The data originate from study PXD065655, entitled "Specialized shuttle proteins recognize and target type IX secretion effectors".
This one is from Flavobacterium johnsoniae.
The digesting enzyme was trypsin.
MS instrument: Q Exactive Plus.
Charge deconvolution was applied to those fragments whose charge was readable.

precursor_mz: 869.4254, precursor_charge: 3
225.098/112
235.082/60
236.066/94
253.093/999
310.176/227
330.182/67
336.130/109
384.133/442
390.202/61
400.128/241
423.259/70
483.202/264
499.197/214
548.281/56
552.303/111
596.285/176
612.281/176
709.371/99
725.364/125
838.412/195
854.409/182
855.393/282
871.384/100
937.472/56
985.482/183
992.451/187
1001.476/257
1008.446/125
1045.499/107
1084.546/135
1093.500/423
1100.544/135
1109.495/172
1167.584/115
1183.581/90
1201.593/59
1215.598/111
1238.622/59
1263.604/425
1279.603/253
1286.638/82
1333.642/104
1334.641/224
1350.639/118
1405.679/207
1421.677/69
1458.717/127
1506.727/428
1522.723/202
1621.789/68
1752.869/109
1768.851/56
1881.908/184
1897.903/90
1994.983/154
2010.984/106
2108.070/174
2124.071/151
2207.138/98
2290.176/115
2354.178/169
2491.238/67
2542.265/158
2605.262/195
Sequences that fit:
  DHMVLLEFVTAAGITHGM[+15.9949]DELYK 70%
  DHM[+15.9949]VLLEFVTAAGITHGMDELYK 25%
Protein's organism: Aequorea victoria
Precursor neutral mass: 2605.254 Da
Fragment assignments for the leading candidate: 225.098 a2, 235.082 b2-H2O, 253.093 b2, 310.176 y2, 384.133 b3, 390.202 int(LEF), 423.259 y3, 483.202 b4, 552.303 y4, 596.285 b5, 709.371 b6, 838.412 b7, 871.384 y7, 985.482 b8, 1008.446 y8, 1045.499 y9-CH4SO, 1084.546 b9, 1109.495 y9, 1167.584 b10-H2O, 1215.598 y11-CH4SO, 1238.622 b11-H2O, 1279.603 y11, 1286.638 y12-CH4SO, 1350.639 y12, 1421.677 y13, 1458.717 y14-CH4SO, 1522.723 y14, 1621.789 y15, 1768.851 y16, 1897.903 y17, 2010.984 y18, 2124.071 y19, 2290.176 y21-CH4SO, 2354.178 y21, 2491.238 y22